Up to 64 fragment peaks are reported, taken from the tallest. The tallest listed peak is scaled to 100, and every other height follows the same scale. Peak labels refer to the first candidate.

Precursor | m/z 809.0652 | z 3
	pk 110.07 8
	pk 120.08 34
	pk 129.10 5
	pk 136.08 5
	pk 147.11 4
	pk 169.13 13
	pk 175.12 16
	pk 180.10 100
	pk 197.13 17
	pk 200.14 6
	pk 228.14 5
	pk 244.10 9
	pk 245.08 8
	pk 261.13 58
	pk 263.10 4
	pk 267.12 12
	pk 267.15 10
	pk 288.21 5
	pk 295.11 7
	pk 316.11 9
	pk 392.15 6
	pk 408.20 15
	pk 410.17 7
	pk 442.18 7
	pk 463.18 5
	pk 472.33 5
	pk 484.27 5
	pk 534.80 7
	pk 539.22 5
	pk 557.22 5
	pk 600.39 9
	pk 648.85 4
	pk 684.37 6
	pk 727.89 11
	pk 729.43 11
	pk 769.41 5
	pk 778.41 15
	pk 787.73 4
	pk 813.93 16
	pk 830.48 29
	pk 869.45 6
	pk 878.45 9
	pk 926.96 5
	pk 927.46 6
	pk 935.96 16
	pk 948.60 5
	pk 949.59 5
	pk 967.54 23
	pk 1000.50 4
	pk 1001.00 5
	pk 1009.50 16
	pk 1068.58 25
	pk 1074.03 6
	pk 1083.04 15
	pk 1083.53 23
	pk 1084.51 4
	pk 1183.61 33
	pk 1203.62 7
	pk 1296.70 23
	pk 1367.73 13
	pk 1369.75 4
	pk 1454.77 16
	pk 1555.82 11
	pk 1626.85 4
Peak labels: b2 261.13 | immonium F 120.08 | y10 1183.61 | y7 830.48 | y9 1068.58 | y11 1296.70 | y8 967.54 | y19(2+) isotope 1083.53 | b2-CH4SO 197.13 | y17(2+) 935.96 | y18(2+) 1009.50 | y15(2+) 813.93 | y13 1454.77 | y1 175.12 | y19(2+) 1083.04 | y14(2+) 778.41 | b3 408.20 | y12 1367.73 | M[+15.9949]F-CO internal 267.12 | y13(2+) 727.89 | y6 729.43 | y14 1555.82 | y16(2+) 878.45 | DEA internal 316.11 | y5 600.39 | immonium H 110.07 | DE internal 245.08 | M[+15.9949]FF internal 442.18 | M[+15.9949]F internal 295.11 | y9(2+) 534.80 | y17-H2O(2+) isotope 927.46 | y12(2+) 684.37 | y16-H2O(2+) 869.45 | y19-H2O(2+) 1074.03 | FDE internal 392.15 | y8(2+) 484.27 | y4 472.33 | FDEA internal 463.18 | y18-H2O(2+) isotope 1001.00 | y2 288.21 | y14-H2O(2+) 769.41 | FFDE internal 539.22 | y17-H2O(2+) 926.96 | y15 1626.85 | p-CH4SO(3+) 787.73 | y11(2+) 648.85 | y18-H2O(2+) 1000.50
Match: IM[+15.9949]FFDEATSALDTHTEQALLR
Estimated probability: 0.99
Formula: C106H165N27O36S
Calculated mass: 2424.1631 Da
Error: +4.4 ppm
Bond coverage: 18 of 20
From protein: Iron-sulfur clusters transporter ATM1, mitochondrial (ATM1, P40416)
Location: 593-613
Protein's organism: Saccharomyces cerevisiae

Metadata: Biological source: Saccharomyces cerevisiae. Sample details: material: mitochondria; genotype: fmp40 deletion; method: Orbitrap Exploris 480, DDA positive mode. Digestion was done with trypsin. The technique used to fragment the peptides was HCD.